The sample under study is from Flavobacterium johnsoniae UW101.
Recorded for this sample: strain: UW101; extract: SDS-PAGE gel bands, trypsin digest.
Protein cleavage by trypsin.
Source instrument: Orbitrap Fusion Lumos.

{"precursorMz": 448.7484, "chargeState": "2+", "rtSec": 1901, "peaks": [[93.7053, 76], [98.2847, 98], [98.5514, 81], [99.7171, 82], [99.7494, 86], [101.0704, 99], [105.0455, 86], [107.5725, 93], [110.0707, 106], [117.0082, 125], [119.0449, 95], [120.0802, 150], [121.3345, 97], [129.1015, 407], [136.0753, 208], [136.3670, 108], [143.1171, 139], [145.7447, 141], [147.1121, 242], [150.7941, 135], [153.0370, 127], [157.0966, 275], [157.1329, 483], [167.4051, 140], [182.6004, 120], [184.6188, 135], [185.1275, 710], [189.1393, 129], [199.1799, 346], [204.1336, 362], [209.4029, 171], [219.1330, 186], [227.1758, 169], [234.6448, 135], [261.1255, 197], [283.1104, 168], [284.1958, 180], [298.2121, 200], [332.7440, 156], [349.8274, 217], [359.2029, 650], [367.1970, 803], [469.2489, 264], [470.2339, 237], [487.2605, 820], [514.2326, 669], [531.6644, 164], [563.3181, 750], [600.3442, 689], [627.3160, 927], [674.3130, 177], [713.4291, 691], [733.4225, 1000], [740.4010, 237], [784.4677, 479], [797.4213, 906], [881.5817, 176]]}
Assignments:
- a2, 129.1015
- immonium Y, 136.0753
- y1, 147.1121
- b2, 157.0966
- y2, 204.1336
- internal-GIL, 284.1958
- y3, 367.1970
- y4, 514.2326
- y5-CH4SO, 563.3181
- y5, 627.3160
- y7-CH4SO, 733.4225
- y6, 740.4010
- y7, 797.4213
Top hit: VGILM[Oxidation]YGK, firm
Precursor mass error: -1.6 ppm; Matched intensity: 41%; Backbone bonds with an ion: 7 of 7; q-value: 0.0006; Species: Flavobacterium johnsoniae; Precursor neutral mass: 895.482 Da; Order not fixed by the main ion series: none